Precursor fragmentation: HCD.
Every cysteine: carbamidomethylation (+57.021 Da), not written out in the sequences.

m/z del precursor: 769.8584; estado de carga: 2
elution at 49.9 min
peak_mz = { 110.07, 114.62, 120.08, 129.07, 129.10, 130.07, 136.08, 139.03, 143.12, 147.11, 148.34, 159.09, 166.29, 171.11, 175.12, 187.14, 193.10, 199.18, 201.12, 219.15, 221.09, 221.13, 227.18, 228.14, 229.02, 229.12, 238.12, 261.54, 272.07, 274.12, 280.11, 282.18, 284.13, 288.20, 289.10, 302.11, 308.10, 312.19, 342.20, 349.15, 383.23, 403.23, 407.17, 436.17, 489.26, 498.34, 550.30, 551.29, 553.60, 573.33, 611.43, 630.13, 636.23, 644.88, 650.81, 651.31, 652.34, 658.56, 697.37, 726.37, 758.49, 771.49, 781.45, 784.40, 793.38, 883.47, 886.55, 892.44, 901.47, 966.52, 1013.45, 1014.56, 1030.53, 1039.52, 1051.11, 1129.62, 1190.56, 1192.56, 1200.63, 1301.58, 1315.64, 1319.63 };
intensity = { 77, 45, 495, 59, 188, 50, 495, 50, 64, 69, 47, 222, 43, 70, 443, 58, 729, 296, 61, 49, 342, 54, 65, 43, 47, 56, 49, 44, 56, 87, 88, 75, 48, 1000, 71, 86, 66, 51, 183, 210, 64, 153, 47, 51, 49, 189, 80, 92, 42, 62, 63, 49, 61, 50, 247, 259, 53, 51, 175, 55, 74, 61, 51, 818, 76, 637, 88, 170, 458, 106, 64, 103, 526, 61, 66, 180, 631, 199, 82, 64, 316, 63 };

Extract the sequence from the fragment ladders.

The precursor at m/z 769.8584 with charge 2+ has a neutral mass of 1537.702 Da.

The y ions, taken from the C-terminus, build up from water plus a proton (19.018):
y1 175.12: +156.10 = R
y2 288.20: +113.08 = L/I
y3 403.23: +115.03 = D
y4 550.30: +147.07 = F
y5 697.37: +147.07 = F
y6 784.40: +87.03 = S
y7 883.47: +99.07 = V
y8 1030.53: +147.06 = F
y9 1190.56: +160.03 = C(+57.02)
Remainder from the last y ion to MH+: 348.15 = an unassigned stretch

From a start of one proton (1.007), the b ions read from the N-terminal end:
b2 221.09: +220.08 = perhaps G + Y (order unknown)
b3 349.15: +128.06 = Q

Together the steps give {220.08}QCFVSFFDLR, with each open stretch written as its mass. Leu and Ile weigh the same, so both are written L.

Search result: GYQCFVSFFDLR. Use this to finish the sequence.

Gap 220.08 -> GY (220.085)
The peptide's calculated mass is 1537.702 Da.

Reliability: almost certain
Ion assignments: 120.08 [imm(F)] | 136.08 [imm(Y)] | 175.12 [y1] | 193.10 [a2] | 201.12 [int(DL-CO)] | 221.09 [b2] | 229.12 [int(DL)] | 280.11 [int(CF-CO)] | 288.20 [y2] | 289.10 [int(QC)] | 308.10 [int(CF)] | 349.15 [b3] | 403.23 [y3] | 436.17 [int(QCF)] | 550.30 [y4] | 650.81 [y10-H2O(2+)] | 651.31 [y10-H2O(2+) 13C] | 697.37 [y5] | 784.40 [y6] | 883.47 [y7] | 1030.53 [y8] | 1190.56 [y9]